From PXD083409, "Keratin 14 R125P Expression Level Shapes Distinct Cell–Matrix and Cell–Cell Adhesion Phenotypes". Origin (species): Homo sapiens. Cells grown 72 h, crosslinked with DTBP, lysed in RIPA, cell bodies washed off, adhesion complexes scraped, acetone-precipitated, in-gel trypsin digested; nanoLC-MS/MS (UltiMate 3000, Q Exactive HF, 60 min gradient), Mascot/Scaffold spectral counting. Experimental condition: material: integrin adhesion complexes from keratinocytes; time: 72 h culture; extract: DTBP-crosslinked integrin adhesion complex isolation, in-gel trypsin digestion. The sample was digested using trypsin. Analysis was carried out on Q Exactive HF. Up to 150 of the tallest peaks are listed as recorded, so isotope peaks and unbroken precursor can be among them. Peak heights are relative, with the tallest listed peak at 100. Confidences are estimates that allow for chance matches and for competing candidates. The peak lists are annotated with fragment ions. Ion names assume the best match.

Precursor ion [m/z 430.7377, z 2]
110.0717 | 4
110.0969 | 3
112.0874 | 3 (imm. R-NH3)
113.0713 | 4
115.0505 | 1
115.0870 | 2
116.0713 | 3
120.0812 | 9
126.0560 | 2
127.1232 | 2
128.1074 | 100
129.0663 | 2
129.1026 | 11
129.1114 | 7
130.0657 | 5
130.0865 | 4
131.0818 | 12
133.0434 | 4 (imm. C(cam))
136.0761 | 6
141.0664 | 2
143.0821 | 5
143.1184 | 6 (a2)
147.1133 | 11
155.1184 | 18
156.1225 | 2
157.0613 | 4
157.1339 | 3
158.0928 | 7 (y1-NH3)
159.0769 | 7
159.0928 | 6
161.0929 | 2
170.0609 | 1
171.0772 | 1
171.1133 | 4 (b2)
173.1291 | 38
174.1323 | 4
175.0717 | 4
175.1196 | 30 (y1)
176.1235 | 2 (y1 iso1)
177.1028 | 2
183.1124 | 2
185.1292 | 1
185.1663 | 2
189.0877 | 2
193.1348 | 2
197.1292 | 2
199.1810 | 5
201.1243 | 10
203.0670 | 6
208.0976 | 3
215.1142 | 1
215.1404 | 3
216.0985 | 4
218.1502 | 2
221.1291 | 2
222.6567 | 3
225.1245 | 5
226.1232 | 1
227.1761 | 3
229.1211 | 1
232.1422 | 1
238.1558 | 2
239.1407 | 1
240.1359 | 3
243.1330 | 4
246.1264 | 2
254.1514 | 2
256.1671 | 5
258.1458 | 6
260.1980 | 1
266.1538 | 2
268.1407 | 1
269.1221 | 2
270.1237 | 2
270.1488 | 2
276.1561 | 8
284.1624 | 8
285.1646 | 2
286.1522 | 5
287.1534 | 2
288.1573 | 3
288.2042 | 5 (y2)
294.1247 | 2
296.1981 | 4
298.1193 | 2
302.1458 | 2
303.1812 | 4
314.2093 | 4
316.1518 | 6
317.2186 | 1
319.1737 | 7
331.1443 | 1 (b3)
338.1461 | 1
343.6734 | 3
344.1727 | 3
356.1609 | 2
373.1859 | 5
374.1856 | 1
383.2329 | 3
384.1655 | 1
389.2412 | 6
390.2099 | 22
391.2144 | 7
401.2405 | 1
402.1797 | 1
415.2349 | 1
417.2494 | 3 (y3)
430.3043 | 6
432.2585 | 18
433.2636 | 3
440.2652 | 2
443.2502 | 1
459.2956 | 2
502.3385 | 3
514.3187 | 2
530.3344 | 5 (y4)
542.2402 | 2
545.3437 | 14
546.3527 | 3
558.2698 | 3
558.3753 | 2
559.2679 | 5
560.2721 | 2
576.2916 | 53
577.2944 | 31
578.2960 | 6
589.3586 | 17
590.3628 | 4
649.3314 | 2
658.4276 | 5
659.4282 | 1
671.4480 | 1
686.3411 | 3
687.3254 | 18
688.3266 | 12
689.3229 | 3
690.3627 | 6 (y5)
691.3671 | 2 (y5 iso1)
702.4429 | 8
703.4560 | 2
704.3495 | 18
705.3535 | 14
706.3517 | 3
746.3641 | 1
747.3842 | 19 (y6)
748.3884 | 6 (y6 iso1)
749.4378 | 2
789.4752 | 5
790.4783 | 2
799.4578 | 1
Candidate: LGC(+57.02)LEIR (moderate, 80%); else LGC(+57.02)LELR (very weak, 10%)
Mass alone cannot separate the I and L versions.
Neutral mass: 859.461 Da